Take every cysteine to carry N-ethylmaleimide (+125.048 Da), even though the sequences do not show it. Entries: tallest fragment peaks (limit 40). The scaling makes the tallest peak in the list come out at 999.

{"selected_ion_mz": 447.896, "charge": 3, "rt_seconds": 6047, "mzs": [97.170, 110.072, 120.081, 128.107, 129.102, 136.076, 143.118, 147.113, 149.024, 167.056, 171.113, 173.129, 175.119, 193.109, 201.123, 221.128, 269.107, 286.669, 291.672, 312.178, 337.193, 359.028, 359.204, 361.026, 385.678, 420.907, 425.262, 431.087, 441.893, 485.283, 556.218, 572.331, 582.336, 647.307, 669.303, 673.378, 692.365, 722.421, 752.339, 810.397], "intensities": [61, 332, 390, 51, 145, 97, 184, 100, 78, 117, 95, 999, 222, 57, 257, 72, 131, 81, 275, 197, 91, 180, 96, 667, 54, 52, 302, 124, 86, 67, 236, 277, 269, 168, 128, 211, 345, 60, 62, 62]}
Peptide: HMTEGLTFLHR, 99%
Modifications: none
Bond coverage: 7 of 10
Protein: Sterile20-like kinase, isoform B (Slik, Q9W179)
Residues: 141-151
Species: Drosophila melanogaster
Order not shown by the fragments: H1-M2, T3-G5
Fragment annotation: 120.081 (immonium F); 110.072 (immonium H); 425.262 (y3); 572.331 (y4); 556.218 (b5); 175.119 (y1); 673.378 (y5); 312.178 (y2); 269.107 (b2); 669.303 (b6); 337.193 (y5++); 441.893 (parent-H2O+++); 286.669 (y4++); 752.339 (b7-H2O); 385.678 (b7++)

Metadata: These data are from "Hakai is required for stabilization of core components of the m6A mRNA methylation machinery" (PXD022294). The sample was obtained from Drosophila melanogaster. Conditions of this sample: strain: S2R+; material: cells; genotype: control knockdown (lacZ dsRNA). Protease for the digest: trypsin. Peptides were fragmented with HCD and the spectra were recorded on Q Exactive Plus.